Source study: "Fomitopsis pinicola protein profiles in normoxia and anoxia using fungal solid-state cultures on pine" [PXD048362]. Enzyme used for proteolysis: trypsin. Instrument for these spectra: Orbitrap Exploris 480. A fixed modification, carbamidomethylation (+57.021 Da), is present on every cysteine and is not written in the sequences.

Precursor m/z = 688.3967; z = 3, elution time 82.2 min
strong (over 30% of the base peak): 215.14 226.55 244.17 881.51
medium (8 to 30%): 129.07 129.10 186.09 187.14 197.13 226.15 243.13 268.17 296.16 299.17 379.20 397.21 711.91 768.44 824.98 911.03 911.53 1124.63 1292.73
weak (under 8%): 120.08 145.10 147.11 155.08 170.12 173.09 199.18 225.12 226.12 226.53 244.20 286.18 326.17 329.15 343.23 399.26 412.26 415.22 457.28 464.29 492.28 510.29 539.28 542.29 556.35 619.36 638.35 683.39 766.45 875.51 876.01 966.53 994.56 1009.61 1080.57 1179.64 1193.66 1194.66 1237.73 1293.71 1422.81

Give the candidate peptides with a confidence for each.
EIATILGQLDKPIDVNVPK
Est. probability: 99%
Lower-ranked matches: -

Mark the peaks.
- 129.10: y1-H2O+
- 145.10: int(AT-CO)
- 147.11: y1+
- 155.08: int(AT-H2O)
- 173.09: int(AT)
- 186.09: int(GQ)
- 197.13: int(VP)
- 215.14: a2+
- 225.12: b2-H2O+
- 226.15: y2-H2O+
- 243.13: b2+
- 244.17: y2+
- 286.18: a3+
- 296.16: b3-H2O+
- 299.17: int(LGQ)
- 326.17: int(PID)
- 329.15: int(DVN)
- 343.23: y3+
- 397.21: b4-H2O+
- 399.26: int(IATI)
- 412.26: int(ILGQ)
- 415.22: b4+
- 457.28: y4+
- 510.29: b5-H2O+
- 539.28: int(PIDVN)
- 556.35: y5+
- 619.36: y11++
- 638.35: int(PIDVNV)
- 683.39: y12++
- 711.91: y13++
- 766.45: y7-H2O+
- 768.44: y14++
- 824.98: y15++
- 875.51: y16++
- 876.01: y16++ 13C
- 881.51: y8+
- 911.03: y17++
- 911.53: y17++ 13C
- 1009.61: y9+
- 1124.63: y10+
- 1237.73: y11+
- 1422.81: y13+

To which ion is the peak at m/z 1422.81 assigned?
That's y13+ at m/z 1422.81, in other words the last 13 residues (GQLDKPIDVNVPK), charge 1+.

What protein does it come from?
2,3-bisphosphoglycerate-independent phosphoglycerate mutase (FOMPIDRAFT_1024867, S8E343, Fomitopsis schrenkii), residues 267 to 285.

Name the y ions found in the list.
y1, y2, y3, y4, y5, y8, y9, y10, y11, y12, y13, y14, y15, y16 and y17.